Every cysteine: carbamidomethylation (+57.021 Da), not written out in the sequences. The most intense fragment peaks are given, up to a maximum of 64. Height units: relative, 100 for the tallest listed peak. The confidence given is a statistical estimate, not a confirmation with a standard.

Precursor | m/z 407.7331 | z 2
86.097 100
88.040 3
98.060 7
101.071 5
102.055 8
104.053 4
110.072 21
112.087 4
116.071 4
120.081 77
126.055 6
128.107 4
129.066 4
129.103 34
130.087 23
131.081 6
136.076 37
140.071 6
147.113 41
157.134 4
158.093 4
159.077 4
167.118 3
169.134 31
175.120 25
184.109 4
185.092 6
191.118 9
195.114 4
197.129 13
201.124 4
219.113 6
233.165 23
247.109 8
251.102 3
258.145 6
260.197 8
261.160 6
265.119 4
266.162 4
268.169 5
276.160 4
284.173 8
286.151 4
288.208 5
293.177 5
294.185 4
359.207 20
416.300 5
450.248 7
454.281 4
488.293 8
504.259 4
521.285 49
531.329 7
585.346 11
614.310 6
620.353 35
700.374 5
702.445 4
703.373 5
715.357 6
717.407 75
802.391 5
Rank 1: PPVAFQR (high, 98%)
PTMs: none
Elemental formula: C38H59N11O9
Monoisotopic mass: 813.4497 Da
Explained intensity: 38%
Cleavages seen: 5 of 6
Protein: PABS domain-containing protein (A0A8R1WG68)
Location: 339-345
Species: Bombyx mori
Observed mass: 813.452 Da
Order not fixed by the main ion series: F5-Q6
Interpreted peaks: immonium Q = 101.07, immonium R-NH3 = 112.09, immonium F = 120.08, y1-NH3 = 158.09, a2 = 167.12, y1 = 175.12, b2 = 195.11, int(PVA) = 268.17, y2-NH3 = 286.15, b3 = 294.19, y6++ = 359.21, y3 = 450.25, y4-NH3 = 504.26, y4 = 521.29, y5 = 620.35, y6-NH3 = 700.37, y6 = 717.41

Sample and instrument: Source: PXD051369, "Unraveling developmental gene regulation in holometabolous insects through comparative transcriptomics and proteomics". Organism: Bombyx mori. Experimental condition: material: whole animal; time: pupa, day 3 post-pupation; stage: pupa. Cleavage enzyme: trypsin. How were the spectra acquired? On Orbitrap Exploris 480, using HCD.